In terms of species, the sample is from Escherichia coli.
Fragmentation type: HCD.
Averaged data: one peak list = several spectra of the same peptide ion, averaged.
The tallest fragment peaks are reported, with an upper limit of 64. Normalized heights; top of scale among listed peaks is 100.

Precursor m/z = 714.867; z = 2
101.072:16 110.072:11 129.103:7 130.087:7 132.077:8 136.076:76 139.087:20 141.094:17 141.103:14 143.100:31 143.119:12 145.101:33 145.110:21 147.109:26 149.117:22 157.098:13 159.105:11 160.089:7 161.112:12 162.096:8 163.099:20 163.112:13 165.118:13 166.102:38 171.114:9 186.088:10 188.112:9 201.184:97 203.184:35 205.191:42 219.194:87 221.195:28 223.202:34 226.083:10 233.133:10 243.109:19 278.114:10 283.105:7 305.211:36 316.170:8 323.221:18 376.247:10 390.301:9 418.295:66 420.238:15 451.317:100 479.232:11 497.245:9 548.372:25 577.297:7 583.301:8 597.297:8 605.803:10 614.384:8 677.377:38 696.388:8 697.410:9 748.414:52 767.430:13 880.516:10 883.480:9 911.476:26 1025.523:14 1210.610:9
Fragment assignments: 418.295 -> b1+, 677.377 -> b4+, 748.414 -> b5+, 911.476 -> b6+, 1025.523 -> b7+, 1210.610 -> b9+, 390.301 -> a1+, 883.480 -> a6+, 101.072 -> Imm-Q, 136.076 -> Imm-Y, 305.211 -> intact tag
Proposed peptide: (+304.21)-IGSDAYNQGLS
Probability: 99%
Formula: C54[13C]7H97N16[15N]O22
Monoisotopic mass: 1427.7199 Da
Intensity explained: 25%
Backbone bonds with an ion: 6 of 10
Source protein: Outer membrane protein A (ompA, P0A910)
Residues: 264-274